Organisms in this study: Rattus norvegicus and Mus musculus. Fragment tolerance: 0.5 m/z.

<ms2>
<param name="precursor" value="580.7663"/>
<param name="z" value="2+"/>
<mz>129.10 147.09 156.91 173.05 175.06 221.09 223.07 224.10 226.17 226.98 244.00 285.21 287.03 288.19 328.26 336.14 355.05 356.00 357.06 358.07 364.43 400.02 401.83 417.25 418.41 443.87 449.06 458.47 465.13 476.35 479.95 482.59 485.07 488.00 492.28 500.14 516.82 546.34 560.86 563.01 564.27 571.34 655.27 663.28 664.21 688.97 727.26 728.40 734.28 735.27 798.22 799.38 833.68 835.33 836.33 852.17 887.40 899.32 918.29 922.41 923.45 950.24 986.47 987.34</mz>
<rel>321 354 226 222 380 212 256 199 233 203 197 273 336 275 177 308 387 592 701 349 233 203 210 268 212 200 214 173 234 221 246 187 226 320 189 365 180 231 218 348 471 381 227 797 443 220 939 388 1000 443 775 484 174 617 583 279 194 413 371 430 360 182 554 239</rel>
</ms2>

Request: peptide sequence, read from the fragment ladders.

From precursor m/z 580.7663 and charge 2+, the neutral mass comes to 1159.518 Da.

y series, reading in from the C-terminus, initial value water plus a proton (19.018):
y2 288.19: +269.17 = tentatively L/I + R, order unknown
y3 417.25: +129.06 = E
y4 564.27: +147.02 = maybe F, or M(+15.99)
y5 727.26: +162.99 = Y
y7 899.32: +172.06 = tentatively A + T, or D + G, order unknown
y8 986.47: +87.15 = S
Subtract the last y ion from the whole peptide (MH+): 174.06 = tentatively A + C, or S + S, order unknown

Putting the steps together: [174.06]S[172.06]Y[147.02]E[269.17]. This is not a full sequence.

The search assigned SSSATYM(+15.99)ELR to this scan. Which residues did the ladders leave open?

The gap of 174.06 is SS, calculated 174.064.
The gap of 172.06 is AT, calculated 172.085.
The gap of 147.02 is M(+15.99), calculated 147.035.
The gap of 269.17 is LR, calculated 269.185.
Calculated mass 1159.518 Da; observed 1159.518 Da.

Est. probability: 0.99
Interpreted peaks: y2 +LR 288.19, y3 +E 417.25, y4 +M(+15.99) 564.27, y5 +Y 727.26, y5^2 364.43, y7 +AT 899.32, y8 +S 986.47, y4-H2O 546.34, b3-H2O 244.00, a2 147.09, y1 or b2 175.06, y5 M+1 728.40, y8 M+1 987.34